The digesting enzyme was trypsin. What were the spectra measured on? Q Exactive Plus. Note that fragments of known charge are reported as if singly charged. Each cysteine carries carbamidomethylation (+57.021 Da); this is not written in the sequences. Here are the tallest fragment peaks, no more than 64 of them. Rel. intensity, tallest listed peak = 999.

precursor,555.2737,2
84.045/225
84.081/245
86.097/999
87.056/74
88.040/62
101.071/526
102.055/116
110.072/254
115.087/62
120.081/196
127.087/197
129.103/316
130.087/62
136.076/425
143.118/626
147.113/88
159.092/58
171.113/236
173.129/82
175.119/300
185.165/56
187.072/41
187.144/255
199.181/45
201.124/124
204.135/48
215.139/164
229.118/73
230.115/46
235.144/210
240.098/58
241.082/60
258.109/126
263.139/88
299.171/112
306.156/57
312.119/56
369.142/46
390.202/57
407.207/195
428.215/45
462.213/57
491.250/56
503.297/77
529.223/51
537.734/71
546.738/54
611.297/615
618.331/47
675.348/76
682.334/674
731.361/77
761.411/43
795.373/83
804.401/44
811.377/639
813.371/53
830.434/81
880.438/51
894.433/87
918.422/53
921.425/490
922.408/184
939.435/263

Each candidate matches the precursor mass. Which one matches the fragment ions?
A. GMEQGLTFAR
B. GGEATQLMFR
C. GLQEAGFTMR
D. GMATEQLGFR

Answer: C

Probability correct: 99%
Annotated peaks: 86.097 -> imm(L/I); 682.334 -> y6; 811.377 -> y7; 143.118 -> a2; 611.297 -> y5; 101.071 -> imm(Q); 921.425 -> y8-18; 175.119 -> y1; 939.435 -> y8; 171.113 -> b2; 84.045 -> imm(E-18); 120.081 -> imm(F); 407.207 -> y3; 922.408 -> y8-17; 258.109 -> internal QE; 102.055 -> imm(E); 299.171 -> b3; 240.098 -> internal QE-18; 306.156 -> y2; 230.115 -> internal QE-28; 428.215 -> b4